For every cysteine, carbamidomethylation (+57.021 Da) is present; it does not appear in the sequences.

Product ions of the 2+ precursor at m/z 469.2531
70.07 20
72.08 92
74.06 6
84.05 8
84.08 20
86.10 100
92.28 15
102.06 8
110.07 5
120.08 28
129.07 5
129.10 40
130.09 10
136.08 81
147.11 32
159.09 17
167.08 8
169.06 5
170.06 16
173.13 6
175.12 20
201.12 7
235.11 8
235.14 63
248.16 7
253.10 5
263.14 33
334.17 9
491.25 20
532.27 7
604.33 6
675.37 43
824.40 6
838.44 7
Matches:
#1 VYAIGGETK [0.99]
Mods: none; Share of listed intensity explained: 78%; Measured neutral mass: 936.492 Da; Order not fixed by the main ion series: G5-E7
Fragment ions:
m/z 147.11: y1
m/z 248.16: y2
m/z 491.25: y5
m/z 604.33: y6
m/z 675.37: y7
m/z 838.44: y8
m/z 263.14: b2
m/z 334.17: b3
m/z 129.10: y1-H2O
m/z 130.09: y1-NH3
m/z 235.14: a2
m/z 235.11: internal YA
m/z 72.08: immonium V
m/z 74.06: immonium T
m/z 84.05: immonium E-H2O
m/z 84.08: immonium K-NH3
m/z 86.10: immonium L/I
m/z 102.06: immonium E
m/z 136.08: immonium Y

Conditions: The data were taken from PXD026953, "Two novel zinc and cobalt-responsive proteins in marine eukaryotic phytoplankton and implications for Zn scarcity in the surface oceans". Conditions of this sample: organism: Thalassiosira pseudonana; strain: CCMP1335; material: whole cells; treatment: zinc added (no cobalt); time: log phase; medium: EDTA-buffered trace metal seawater medium. Cleavage enzyme: trypsin. Acquisition was done on Q Exactive.